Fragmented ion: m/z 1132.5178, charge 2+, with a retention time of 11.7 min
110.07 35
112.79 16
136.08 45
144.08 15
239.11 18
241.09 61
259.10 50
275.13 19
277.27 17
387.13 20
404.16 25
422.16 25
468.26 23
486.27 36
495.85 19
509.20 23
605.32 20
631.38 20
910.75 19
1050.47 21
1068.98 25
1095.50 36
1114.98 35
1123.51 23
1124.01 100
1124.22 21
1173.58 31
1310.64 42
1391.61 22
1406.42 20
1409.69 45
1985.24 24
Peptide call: [+57.0215]-NSYSC[+57.0215]SVVHEGLHNHHTTK
Estimated confidence: 40%
Competing matches: none
Observed mass: 2263.021 Da
Interpreted peaks:
110.07 35 immonium H
112.79 16 unassigned
136.08 45 immonium Y
144.08 15 a1
239.11 18 unassigned
241.09 61 b2-H2O
259.10 50 b2
275.13 19 int(HH)
277.27 17 unassigned
387.13 20 unassigned
404.16 25 b3-H2O
422.16 25 b3
468.26 23 y4-H2O
486.27 36 y4
495.85 19 unassigned
509.20 23 b4
605.32 20 y5-H2O
631.38 20 unassigned
910.75 19 unassigned
1050.47 21 b18-H2O²⁺
1068.98 25 unassigned
1095.50 36 unassigned
1114.98 35 unassigned
1123.51 23 precursor-H2O²⁺
1124.01 100 precursor-NH3²⁺
1124.22 21 unassigned
1173.58 31 y10
1310.64 42 y11
1391.61 22 unassigned
1406.42 20 unassigned
1409.69 45 y12
1985.24 24 unassigned

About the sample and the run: The protease here was trypsin. Instrument = Q Exactive HF; fragmentation = HCD.